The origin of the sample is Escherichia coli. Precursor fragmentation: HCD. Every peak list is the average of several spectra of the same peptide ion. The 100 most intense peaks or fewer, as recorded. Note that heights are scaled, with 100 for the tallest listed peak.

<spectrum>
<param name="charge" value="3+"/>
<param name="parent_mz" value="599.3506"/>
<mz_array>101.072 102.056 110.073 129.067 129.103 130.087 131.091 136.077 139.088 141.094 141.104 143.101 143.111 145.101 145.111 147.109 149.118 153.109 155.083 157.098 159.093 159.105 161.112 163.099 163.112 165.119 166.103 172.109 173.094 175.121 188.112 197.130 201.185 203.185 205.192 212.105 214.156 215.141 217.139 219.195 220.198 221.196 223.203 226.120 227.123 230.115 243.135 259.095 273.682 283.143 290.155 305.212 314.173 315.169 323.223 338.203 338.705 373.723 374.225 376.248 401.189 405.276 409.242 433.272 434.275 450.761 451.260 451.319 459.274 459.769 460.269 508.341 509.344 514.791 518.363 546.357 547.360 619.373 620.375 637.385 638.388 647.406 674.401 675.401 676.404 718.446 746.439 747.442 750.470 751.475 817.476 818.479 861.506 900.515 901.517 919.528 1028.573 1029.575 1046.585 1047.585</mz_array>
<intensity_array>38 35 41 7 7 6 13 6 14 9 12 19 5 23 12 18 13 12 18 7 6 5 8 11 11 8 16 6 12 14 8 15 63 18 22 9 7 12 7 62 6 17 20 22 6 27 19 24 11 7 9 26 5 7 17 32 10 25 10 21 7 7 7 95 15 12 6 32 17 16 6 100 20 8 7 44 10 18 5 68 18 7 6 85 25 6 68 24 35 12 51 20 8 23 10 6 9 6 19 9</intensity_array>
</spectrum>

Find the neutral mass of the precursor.
By the relation M = (m/z − 1.00728) × 3, M is 1795.030 Da.

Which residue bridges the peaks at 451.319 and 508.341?
Delta = 57.022; match: glycine (G) (residue mass 57.021).

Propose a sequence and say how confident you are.
  [iTRAQ8plex]-QLEAATQLEGK[iTRAQ8plex] [confident, 99%]

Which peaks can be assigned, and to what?
imm. Q 101.072; imm. E 102.056; tag ion 305.212; LEA internal 314.173; a1 405.276; b1 433.272; b1 isotope 434.275; y1 451.319; y2 508.341; y2 isotope 509.344; a2 518.363; b2 546.357; b2 isotope 547.360; y3-H2O 619.373; y3-H2O isotope 620.375; y3 637.385; y3 isotope 638.388; a3 647.406; b3 675.401; b3 isotope 676.404; a4 718.446; b4 746.439; b4 isotope 747.442; y4 750.470; y4 isotope 751.475; b5 817.476; b5 isotope 818.479; y5-NH3 861.506; b6-H2O 900.515; b6-H2O isotope 901.517; b7-H2O 1028.573; b7-H2O isotope 1029.575; b7 1046.585; b7 isotope 1047.585

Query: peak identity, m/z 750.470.
The ion y4 accounts for m/z 750.470: the last 4 residues (LEGK), charge 1+.

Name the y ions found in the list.
y1, y2, y3 and y4.